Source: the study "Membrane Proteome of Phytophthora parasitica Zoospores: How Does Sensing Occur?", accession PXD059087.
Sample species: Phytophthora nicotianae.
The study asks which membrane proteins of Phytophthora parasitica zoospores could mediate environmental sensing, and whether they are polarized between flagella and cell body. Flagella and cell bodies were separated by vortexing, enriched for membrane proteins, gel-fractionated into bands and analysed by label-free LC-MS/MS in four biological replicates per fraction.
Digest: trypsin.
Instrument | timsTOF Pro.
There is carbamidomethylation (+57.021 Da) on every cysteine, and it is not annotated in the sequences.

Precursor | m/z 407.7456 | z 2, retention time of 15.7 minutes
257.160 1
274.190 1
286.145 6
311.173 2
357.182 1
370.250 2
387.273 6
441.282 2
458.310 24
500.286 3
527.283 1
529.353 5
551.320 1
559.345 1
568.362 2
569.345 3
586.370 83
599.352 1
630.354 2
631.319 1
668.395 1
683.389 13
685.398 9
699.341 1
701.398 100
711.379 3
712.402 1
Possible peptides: {"LDGAALVR": "99%"}
Theoretical neutral mass: 813.4709 Da
Mass error: +7.1 ppm
Share of listed intensity explained: 89%
Backbone bonds with an ion: 6 of 7
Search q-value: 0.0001
Interpreted peaks: 257.160 is y2-NH3 | 274.190 is y2 | 286.145 is b3 | 357.182 is b4 | 370.250 is y3-NH3 | 387.273 is y3 | 441.282 is y4-NH3 | 458.310 is y4 | 529.353 is y5 | 569.345 is y6-NH3 | 586.370 is y6 | 683.389 is y7-H2O | 701.398 is y7